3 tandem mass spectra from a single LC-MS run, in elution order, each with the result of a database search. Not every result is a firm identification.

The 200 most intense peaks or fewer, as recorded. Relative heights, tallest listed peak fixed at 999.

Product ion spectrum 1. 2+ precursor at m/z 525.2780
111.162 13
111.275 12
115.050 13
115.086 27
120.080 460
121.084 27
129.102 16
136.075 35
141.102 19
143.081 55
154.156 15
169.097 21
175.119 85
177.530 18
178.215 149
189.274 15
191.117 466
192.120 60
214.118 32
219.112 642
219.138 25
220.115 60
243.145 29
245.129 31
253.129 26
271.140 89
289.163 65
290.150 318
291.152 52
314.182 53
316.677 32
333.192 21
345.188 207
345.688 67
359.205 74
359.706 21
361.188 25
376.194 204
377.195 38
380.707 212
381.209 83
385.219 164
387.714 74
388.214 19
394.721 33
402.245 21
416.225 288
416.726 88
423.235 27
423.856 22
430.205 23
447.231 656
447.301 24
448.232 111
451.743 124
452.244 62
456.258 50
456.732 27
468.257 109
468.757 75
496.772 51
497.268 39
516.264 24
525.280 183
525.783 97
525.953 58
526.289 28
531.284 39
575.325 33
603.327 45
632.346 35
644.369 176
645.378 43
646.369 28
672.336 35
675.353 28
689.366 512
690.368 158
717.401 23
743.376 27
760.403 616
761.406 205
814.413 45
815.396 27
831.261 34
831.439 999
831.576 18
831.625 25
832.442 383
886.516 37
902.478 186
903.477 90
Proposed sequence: FAAAK(+114.04)ASNR
ID confidence: 0.99
Other candidates: none close
Monoisotopic mass: 1048.5414 Da
From protein: E3 ubiquitin-protein ligase RNF213 (RNF213, Q63HN8)
Identified fragments: 115.086 int(AA-CO), 120.080 imm F, 121.084 imm F M+1, 143.081 int(AA), 175.119 y(1), 191.117 a(2), 192.120 a(2) M+1, 214.118 int(AAA), 219.112 b(2), 220.115 b(2) M+1, 289.163 y(2), 290.150 b(3), 291.152 b(3) M+1, 314.182 int(AK(+114.04)), 333.192 a(4), 345.188 y(5)^2, 345.688 y(5)^2 M+1, 361.188 b(4), 376.194 y(3), 377.195 y(3) M+1, 380.707 y(6)^2, 381.209 y(6)^2 M+1, 385.219 int(AAK(+114.04)), 416.225 y(7)^2, 416.726 y(7)^2 M+1, 430.205 y(4)-NH3, 447.231 y(4), 448.232 y(4) M+1, 451.743 y(8)^2, 452.244 y(8)^2 M+1, 456.258 int(AAAK(+114.04)), 525.280 parent^2, 525.783 parent^2 M+1, 526.289 parent^2 M+2, 603.327 b(5), 672.336 y(5)-NH3, 689.366 y(5), 690.368 y(5) M+1, 743.376 b(7)-H2O, 760.403 y(6), 761.406 y(6) M+1, 814.413 y(7)-NH3, 831.439 y(7), 832.442 y(7) M+1, 902.478 y(8), 903.477 y(8) M+1

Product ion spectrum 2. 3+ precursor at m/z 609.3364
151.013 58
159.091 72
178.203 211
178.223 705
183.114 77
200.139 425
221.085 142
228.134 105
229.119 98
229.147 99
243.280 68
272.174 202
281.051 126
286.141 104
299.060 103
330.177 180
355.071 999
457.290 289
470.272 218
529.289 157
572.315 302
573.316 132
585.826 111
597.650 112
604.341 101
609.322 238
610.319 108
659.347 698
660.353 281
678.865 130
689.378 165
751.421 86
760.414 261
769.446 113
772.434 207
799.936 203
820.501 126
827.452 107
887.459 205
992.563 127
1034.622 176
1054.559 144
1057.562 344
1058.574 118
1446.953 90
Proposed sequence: unidentified

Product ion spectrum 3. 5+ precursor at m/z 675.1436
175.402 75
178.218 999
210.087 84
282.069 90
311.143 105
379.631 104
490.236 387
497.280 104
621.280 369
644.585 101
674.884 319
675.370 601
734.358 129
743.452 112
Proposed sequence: ELAMQTFGVLKELMTHHVHTYGLIMGGSNR selected as M+1
ID confidence: 0.60
Other candidates: none close
Identified fragments: 311.143 y(6)^2, 490.236 y(5), 621.280 y(6), 734.358 y(7)

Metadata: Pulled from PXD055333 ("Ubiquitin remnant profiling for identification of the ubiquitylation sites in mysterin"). Source organism: Homo sapiens. The sample: strain: HEK293T; material: cells; genotype: mysterin RING finger and RZ finger mutant (H4014N/H4509A) overexpression; extract: K-ε-GG ubiquitin remnant peptide enrichment. Proteolytic enzyme: trypsin. Instrument: Orbitrap Fusion Lumos; fragmentation: HCD.